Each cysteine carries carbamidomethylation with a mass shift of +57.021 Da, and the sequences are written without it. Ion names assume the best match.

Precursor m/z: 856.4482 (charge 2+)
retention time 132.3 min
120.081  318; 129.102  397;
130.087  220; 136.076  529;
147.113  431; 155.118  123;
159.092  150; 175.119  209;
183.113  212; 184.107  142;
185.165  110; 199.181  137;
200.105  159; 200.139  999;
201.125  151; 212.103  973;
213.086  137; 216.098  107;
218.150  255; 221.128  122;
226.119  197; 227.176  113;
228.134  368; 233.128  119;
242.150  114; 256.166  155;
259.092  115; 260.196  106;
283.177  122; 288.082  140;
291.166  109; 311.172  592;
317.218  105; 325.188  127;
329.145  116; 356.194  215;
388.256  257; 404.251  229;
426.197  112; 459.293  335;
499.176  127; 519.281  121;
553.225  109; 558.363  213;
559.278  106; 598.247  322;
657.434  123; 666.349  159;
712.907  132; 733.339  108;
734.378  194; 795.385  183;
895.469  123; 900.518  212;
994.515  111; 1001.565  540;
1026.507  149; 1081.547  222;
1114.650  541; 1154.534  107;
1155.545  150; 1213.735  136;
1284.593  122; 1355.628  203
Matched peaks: y1 +K at 147.113, y2 +A at 218.150, y4 +GI at 388.256, y5 +A at 459.293, y6 +V at 558.363, y7 +V at 657.434, y9 +NE at 900.518, y10 +T at 1001.565, y11 +L at 1114.650, y14(2+) +PNV at 712.907, b3 +DGD at 288.082, b5 +PN at 499.176, b6 +V at 598.247, b11 at 1154.534, y1-H2O at 129.102, y1-NH3 at 130.087, y2-H2O at 200.139, y2-NH3 at 201.125, AGI internal at 242.150, PNV internal at 311.172, DPNV internal at 426.197, b11 isotope at 1155.545
Peptide candidates:
1. DGDPNVLTNEVVAGIAK: firm
Chemical formula: C73H122N20O27; Error: +1.8 ppm; Matched intensity: 46%; From protein: NADP-dependent oxidoreductase domain-containing protein (CELE_Y39G8B.1, Q9NAI5); Protein positions: 222-238; Measured neutral mass: 1710.882 Da
Likely co-fragmented peptide: NIQAEEMVEFDSGIK/2 at m/z 855.41, with b2 at 228.134, y2 at 260.196, y3 at 317.218, b3 at 356.194, y4 at 404.251, y5 at 519.281, y6 at 666.349, y7 at 795.385

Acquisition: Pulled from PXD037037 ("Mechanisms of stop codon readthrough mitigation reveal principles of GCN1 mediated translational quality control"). The study covers Caenorhabditis elegans and Homo sapiens. Proteins were proteolysed with trypsin. Run on Q Exactive HF, fragmented with HCD.